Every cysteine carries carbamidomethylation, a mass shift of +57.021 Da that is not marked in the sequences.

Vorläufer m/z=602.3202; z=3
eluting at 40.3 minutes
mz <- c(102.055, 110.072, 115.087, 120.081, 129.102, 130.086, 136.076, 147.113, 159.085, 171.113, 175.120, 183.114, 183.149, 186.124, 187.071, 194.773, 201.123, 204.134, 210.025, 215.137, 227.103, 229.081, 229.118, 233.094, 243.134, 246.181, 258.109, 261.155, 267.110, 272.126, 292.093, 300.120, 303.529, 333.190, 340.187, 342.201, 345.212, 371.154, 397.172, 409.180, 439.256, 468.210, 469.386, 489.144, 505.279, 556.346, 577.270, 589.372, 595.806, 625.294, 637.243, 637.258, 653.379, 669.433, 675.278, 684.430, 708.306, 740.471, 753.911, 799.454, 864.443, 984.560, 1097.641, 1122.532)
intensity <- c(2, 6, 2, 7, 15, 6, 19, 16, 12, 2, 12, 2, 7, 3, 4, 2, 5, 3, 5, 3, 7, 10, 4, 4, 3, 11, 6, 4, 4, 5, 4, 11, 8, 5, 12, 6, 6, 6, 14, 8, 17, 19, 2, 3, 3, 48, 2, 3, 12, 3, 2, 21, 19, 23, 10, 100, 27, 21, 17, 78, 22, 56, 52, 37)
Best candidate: [Acetyl]-ADAAEHALGKDPIEVVK - very high, 99%
Formula: C79H129N21O27
Share of listed intensity explained: 59%
Protein match: Reticulon-like protein (CHLRE_16g689087v5, A8JAH1)
Position in protein: 2-18
Species: Chlamydomonas reinhardtii
Order taken from the database: A1-D2, G9-K10, P12-V15
Explained peaks: imm. E (102.055); imm. H (110.072); y1-H2O (129.102); y1-NH3 (130.086); y1 (147.113); internal LG (171.113); internal GK (186.124); internal DA (187.071); internal EV-CO (201.123); internal IE-CO (215.137); b2 (229.081); internal EV (229.118); internal IE (243.134); y2 (246.181); internal DAA (258.109); internal EH (267.110); a3 (272.126); b3 (300.120); internal PIE (340.187); internal IEV (342.201); b4 (371.154); internal AAEH (409.180); internal PIEV (439.256); b6 (637.258); y12++ (653.379); y6 (684.430); b7 (708.306); y7 (799.454); y9 (984.560); y10 (1097.641)

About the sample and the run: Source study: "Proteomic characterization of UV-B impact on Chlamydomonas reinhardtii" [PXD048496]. Species: Chlamydomonas reinhardtii. The study examines how UV-B exposure changes the proteome of the green alga Chlamydomonas reinhardtii, with attention to photoprotection and light-harvesting complex proteins. Cells were exposed to UV-B or kept under a UV-B-blocking filter, both under dim white light, for 16 h, in three biological replicates each. Recorded for this sample: material: cells, membrane-enriched pellet; treatment: control (UV-B blocked); time: 16 h; medium: High Salt Medium. The peptides come from proteins digested with trypsin. The measurements were made on Q Exactive HF.